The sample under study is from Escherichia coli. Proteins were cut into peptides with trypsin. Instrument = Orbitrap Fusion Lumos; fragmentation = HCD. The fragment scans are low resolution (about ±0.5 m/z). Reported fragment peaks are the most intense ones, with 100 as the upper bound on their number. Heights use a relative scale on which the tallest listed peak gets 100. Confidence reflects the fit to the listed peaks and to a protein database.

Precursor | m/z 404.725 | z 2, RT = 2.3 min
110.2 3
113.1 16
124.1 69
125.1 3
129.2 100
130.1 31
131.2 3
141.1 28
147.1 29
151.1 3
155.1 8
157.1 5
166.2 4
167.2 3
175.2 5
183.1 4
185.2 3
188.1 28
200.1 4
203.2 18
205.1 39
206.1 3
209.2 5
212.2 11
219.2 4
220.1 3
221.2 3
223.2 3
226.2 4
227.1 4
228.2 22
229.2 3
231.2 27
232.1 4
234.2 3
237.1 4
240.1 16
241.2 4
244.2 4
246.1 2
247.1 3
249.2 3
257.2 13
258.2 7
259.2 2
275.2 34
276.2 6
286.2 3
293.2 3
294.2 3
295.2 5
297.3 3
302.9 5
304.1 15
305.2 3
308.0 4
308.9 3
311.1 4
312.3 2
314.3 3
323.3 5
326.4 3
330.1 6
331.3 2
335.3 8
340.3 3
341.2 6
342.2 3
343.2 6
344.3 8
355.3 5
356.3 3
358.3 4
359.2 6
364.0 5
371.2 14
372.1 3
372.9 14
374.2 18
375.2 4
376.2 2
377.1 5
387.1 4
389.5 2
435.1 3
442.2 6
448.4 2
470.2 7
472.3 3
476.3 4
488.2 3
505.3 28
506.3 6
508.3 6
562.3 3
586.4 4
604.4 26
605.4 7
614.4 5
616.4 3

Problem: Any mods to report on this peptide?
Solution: Yes, report oxidation on M2.

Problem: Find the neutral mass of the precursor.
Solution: Result 807.435 Da; calc: (m/z − 1.00728) × 2.

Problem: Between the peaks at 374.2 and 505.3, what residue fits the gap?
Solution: It works out to 131.1, which fits methionine (M) (residue mass 131.0).

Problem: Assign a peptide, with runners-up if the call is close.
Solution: GM[Oxidation]VMVKK
Est. probability: 99%

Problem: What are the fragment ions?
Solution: 129.2 y1-H2O or y2-H2O²⁺, 147.1 y1, 205.1 b2, 257.2 y2-H2O, 275.2 y2, 304.1 b3, 374.2 y3, 375.2 y3 iso1, 435.1 b4, 505.3 y4, 506.3 y4 iso1, 604.4 y5, 605.4 y5 iso1

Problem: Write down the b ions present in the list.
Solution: b2, b3 and b4.

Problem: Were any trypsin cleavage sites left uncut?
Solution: Yes: after K6 (1 in all).

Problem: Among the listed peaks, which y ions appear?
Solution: y1, y2, y3, y4 and y5.

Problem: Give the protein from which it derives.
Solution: Aspartate ammonia-lyase (aspA, Q8XDS0), residues 50 to 56.